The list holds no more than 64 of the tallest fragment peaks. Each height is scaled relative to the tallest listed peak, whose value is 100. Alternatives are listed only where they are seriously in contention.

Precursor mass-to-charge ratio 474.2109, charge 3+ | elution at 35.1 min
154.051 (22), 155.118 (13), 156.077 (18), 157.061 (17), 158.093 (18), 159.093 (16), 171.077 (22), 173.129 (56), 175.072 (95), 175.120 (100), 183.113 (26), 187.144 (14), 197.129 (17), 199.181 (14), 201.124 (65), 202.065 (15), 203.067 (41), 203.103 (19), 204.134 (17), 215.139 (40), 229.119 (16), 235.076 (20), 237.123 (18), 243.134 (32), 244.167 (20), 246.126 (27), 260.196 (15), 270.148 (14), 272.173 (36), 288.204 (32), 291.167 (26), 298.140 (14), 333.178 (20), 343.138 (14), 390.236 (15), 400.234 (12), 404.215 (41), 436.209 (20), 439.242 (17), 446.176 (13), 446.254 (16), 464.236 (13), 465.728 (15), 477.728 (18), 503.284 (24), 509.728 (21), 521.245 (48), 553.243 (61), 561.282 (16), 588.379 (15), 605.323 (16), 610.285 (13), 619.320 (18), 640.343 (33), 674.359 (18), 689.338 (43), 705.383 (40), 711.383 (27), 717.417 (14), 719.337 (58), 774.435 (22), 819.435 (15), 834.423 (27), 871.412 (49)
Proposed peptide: DSLSM(ox)C(cam)AHVAGEK 99%
Formula: C56H93N17O22S2; Monoisotopic mass: 1419.6123 Da; Explained intensity: 30%; Cleavages seen: 9 of 12; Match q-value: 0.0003; Source protein: Phosphoribosylformylglycinamidine synthase (A0A8R1WNH8); Organism: Bombyx mori; Measured neutral mass: 1419.611 Da
Matched peaks:
175.072 → a2+
203.067 → b2+
298.140 → b3-H2O+
333.178 → y3+
404.215 → y4+
436.209 → y8++
477.728 → y9-CH4SO++
503.284 → y5+
509.728 → y9++
521.245 → y10-CH4SO++
553.243 → y10++
640.343 → y6+
711.383 → y7+
871.412 → y8+

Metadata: Sample: Bombyx mori. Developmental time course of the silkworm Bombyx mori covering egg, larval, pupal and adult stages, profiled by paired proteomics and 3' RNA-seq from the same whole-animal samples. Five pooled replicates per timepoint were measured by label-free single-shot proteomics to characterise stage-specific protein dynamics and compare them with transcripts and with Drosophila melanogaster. Experimental condition: material: whole animal; time: pupa, day 3 post-pupation; stage: pupa. Protease used: trypsin. Peptides were fragmented with HCD and the spectra were recorded on Orbitrap Exploris 480.